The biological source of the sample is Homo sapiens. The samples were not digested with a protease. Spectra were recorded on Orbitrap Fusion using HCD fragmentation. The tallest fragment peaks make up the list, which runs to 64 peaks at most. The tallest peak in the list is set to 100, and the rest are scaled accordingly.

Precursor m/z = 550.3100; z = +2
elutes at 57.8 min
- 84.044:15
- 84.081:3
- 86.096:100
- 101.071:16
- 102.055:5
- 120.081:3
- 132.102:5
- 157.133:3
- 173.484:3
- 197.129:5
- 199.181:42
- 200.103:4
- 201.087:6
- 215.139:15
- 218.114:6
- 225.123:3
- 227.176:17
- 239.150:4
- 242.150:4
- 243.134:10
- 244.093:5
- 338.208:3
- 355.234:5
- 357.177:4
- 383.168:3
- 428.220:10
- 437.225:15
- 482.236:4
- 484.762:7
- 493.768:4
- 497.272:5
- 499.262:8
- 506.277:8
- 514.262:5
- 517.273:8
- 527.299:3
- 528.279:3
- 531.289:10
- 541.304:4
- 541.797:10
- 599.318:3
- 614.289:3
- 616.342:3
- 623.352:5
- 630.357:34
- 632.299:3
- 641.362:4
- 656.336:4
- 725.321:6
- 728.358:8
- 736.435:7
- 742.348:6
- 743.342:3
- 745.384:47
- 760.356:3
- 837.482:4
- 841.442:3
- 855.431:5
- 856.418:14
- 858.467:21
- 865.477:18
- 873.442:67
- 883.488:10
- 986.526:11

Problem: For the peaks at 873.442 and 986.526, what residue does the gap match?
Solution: The match is leucine or isoleucine (L/I): gap 113.084, residue mass 113.084.

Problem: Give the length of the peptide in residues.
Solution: Its length is 9 residues.

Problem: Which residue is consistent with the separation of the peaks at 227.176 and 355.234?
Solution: That is a gap of 128.058, so it matches glutamine (Q) (residue mass 128.059).

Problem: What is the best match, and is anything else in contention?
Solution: LLQDVRQDL (confidence 0.98)

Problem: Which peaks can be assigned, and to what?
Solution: 132.102 y1 +L, 531.289 y4 +RQD, 630.357 y5 +V, 745.384 y6 +D, 873.442 y7 +Q, 437.225 y7^2+, 986.526 y8 +L, 493.768 y8^2+, 227.176 b2 +LL, 355.234 b3 +Q, 484.762 b8^2+, 357.177 y3-H2O, 514.262 y4-NH3, 728.358 y6-NH3, 855.431 y7-H2O, 856.418 y7-NH3, 428.220 y7-H2O^2+, 338.208 b3-NH3, 199.181 a2, 541.304 precursor-H2O^2+, 541.797 precursor-NH3^2+, 242.150 internal LQ, 244.093 internal QD, 499.262 internal QDVR, 84.044 imm(Q-NH3), 86.096 imm(L/I), 101.071 imm(Q)
Likely co-fragmented peptide: ELIERLEQA (2+, m/z 550.80): 218.114 y2, 243.134 b2, 616.342 y5, 641.362 b5, 858.467 y7, 883.488 b7